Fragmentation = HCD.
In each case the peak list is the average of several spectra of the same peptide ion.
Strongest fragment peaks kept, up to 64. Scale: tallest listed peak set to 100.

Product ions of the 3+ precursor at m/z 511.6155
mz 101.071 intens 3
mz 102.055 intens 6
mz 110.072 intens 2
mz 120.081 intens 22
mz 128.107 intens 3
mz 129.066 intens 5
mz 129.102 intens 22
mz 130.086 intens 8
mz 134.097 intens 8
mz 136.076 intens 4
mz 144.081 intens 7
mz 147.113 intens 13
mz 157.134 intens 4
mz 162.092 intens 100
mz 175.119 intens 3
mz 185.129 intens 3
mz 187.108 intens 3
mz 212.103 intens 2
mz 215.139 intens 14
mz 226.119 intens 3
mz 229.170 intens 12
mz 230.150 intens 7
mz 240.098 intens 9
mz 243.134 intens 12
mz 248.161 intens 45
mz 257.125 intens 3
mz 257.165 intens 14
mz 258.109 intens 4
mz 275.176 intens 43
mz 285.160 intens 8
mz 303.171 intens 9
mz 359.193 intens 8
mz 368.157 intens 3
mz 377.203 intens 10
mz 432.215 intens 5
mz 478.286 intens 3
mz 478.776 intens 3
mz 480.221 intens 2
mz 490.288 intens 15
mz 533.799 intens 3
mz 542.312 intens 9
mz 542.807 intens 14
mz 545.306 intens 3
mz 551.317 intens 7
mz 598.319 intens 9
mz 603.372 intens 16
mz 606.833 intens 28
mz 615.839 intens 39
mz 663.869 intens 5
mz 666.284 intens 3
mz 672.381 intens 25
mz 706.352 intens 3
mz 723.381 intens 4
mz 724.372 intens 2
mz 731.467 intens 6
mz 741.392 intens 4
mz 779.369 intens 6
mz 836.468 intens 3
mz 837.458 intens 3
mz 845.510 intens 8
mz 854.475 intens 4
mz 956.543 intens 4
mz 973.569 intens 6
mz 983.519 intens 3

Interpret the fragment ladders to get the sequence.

A neutral mass of 1531.825 Da follows from the precursor at m/z 511.6155 with charge 3+.

y ladder as read from the C-terminus, with water plus a proton (19.018) as the base:
y1 147.113: +128.095 = K
y2 248.161: +101.048 = T
y3 377.203: +129.042 = E
y4 490.288: +113.085 = L/I
y5 603.372: +113.084 = L/I
y6 731.467: +128.095 = K
y7 845.510: +114.043 = N
y8 973.569: +128.059 = Q
Final y -> MH+: 559.26 = an unresolved gap

From the N-terminus, the b series, with one proton (1.007) as its origin:
b(n) 303.171: +302.164 = an unresolved gap
b(n) 432.215: +129.044 = E

b 432.215 plus y 973.569 differs from the neutral mass plus two protons by 128.06 = Q

Sequence with mass gaps: (302.164 Da)EQQNKLLETK. Leu and Ile weigh the same, so both are written L.

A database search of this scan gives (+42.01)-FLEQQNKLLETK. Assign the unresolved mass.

302.164: (+42.01)-FL, 302.163 by calculation
Peptide mass: 1531.825 Da (calculated).

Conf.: near certain, 99%
What each peak is: imm. Q (101.071), imm. E (102.055), imm. F (120.081), y1-H2O (129.102), y1-NH3 (130.086), y1 (147.113), a1 (162.092), internal LE-CO (215.139), y2-H2O (230.150), internal EQ-H2O (240.098), internal LE (243.134), y2 (248.161), internal QQ (257.125), internal EQ (258.109), a2 (275.176), b2-H2O (285.160), b2 (303.171), y3-H2O (359.193), y3 (377.203), b3 (432.215), y8-H2O^2 (478.286), y8-NH3^2 (478.776), y4 (490.288), y9-H2O^2 (542.312), y9-NH3^2 (542.807), y9^2 (551.317), y5 (603.372), y10-H2O^2 (606.833), y10^2 (615.839), y11-NH3^2 (663.869), y11^2 (672.381), y6 (731.467), y7 (845.510), y8-NH3 (956.543), y8 (973.569)